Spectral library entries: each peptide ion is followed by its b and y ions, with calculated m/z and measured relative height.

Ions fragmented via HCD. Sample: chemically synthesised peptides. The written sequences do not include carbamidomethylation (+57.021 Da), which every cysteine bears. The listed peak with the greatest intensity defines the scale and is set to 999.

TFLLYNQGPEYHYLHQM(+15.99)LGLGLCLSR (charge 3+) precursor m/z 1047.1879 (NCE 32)
175.119 81 y1
249.123 999 b2
262.151 37 y2
362.207 788 b3
375.235 26 y3
475.292 137 b4
535.266 54 y4
632.331 22 y11²⁺
638.355 40 b5
648.350 34 y5
700.860 72 y12²⁺
705.371 185 y6
752.398 20 b6
757.403 18 y13²⁺
818.455 47 y7
838.934 58 y14²⁺
875.477 295 y8
880.456 38 b7
907.464 127 y15²⁺
937.478 18 b8
988.561 130 y9
988.995 81 y16²⁺
1053.517 24 y17²⁺
1102.043 182 y18²⁺
1130.554 406 y19²⁺
1135.596 69 y10
1163.573 23 b10
1194.583 27 y20²⁺
1246.607 19 b21²⁺
1251.604 157 y21²⁺
1263.655 81 y11
1333.136 169 y22²⁺
1389.678 102 y23²⁺
1400.714 103 y12
1513.798 53 y13
1676.861 37 y14
1739.843 16 b14

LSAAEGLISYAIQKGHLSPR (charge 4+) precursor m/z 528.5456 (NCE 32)
175.119 317 y1
201.123 380 b2
272.172 191 y2
333.688 39 y6²⁺
343.198 112 b4
359.204 208 y3
397.735 105 y7²⁺
452.918 39 y12³⁺
461.764 116 y8²⁺
472.288 149 y4
518.307 317 y9²⁺
529.262 718 b6
547.298 36 b16³⁺
553.825 516 y10²⁺
609.347 147 y5
635.357 366 y11²⁺
642.346 138 b7
666.368 490 y6
678.873 999 y12²⁺
735.415 493 y13²⁺
791.957 55 y14²⁺
794.463 281 y7
820.468 313 y15²⁺
884.989 92 y16²⁺
920.502 45 b18²⁺
920.507 45 y17²⁺
922.522 254 y8
1035.606 101 y9

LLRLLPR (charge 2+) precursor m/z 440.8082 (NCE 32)
175.119 682 y1
227.175 280 b2
248.684 19 b4²⁺
272.172 455 y2
305.226 23 b5²⁺
327.724 226 y5²⁺
353.752 24 b6²⁺
383.277 475 b3
384.266 259 y6²⁺
385.256 347 y3
496.361 327 b4
498.340 999 y4
609.445 992 b5
654.441 28 y5
706.497 130 b6
767.525 8 y6

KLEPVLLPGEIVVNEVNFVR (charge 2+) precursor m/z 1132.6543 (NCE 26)
175.119 34 y1
274.187 11 y2
371.229 172 b3
468.282 10 b4
535.299 9 y4
567.350 85 b5
634.367 27 y5
680.434 171 b6
736.399 21 y13²⁺
763.410 9 y6
792.941 21 y14²⁺
793.518 732 b7
877.453 37 y7
890.571 12 b8
947.543 94 y17²⁺
976.521 36 y8
1012.065 44 y18²⁺
1075.589 47 y9
1076.635 49 b10
1188.674 41 y10
1189.719 42 b11
1288.787 12 b12
1374.738 31 y12
1387.856 10 b13
1471.790 999 y13
1584.874 165 y14
1697.958 74 y15
1894.080 130 y17

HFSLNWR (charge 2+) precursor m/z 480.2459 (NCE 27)
175.119 44 y1
285.135 509 b2
361.198 19 y2
372.167 18 b3
411.716 11 y6²⁺
475.241 43 y3
485.251 6 b4
588.325 70 y4
599.294 32 b5
675.357 999 y5
785.373 14 b6
822.426 857 y6

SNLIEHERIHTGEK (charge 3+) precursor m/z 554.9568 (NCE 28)
147.113 51 y1
202.082 576 b2
276.155 6 y2
315.166 204 b3
333.177 26 y3
420.738 21 y7²⁺
428.250 26 b4
434.225 46 y4
485.259 48 y8²⁺
490.251 19 b8²⁺
546.793 8 b9²⁺
553.789 224 y9²⁺
557.293 7 b5
571.283 23 y5
615.323 13 b10²⁺
618.310 674 y10²⁺
665.847 95 b11²⁺
674.852 999 y11²⁺
684.367 9 y6
694.352 21 b6
694.357 21 b12²⁺
731.394 867 y12²⁺
758.879 104 b13²⁺
788.416 71 y13²⁺
823.394 9 b7
840.469 8 y7
969.511 9 y8
1092.580 6 b9
1106.570 7 y9

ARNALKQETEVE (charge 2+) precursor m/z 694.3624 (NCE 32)
148.060 446 y1
247.129 375 y2
456.257 329 b8²⁺
526.310 999 b5
571.302 763 b10²⁺
620.836 486 b11²⁺
654.405 530 b6
734.320 191 y6
782.463 318 b7
911.506 266 b8
1141.596 173 b10

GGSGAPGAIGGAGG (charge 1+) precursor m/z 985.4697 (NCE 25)
133.061 1 y2
261.119 1 y4
318.141 6 y5
330.141 17 b5
427.194 15 b6
431.225 58 y6
484.215 9 b7
502.262 21 y7
555.252 134 b8
559.283 5 y8
656.336 999 y9
668.336 340 b9
725.358 79 b10
727.373 36 y10
782.379 59 b11
784.395 30 y11
853.416 195 b12
871.427 19 y12
910.438 56 b13
928.448 3 y13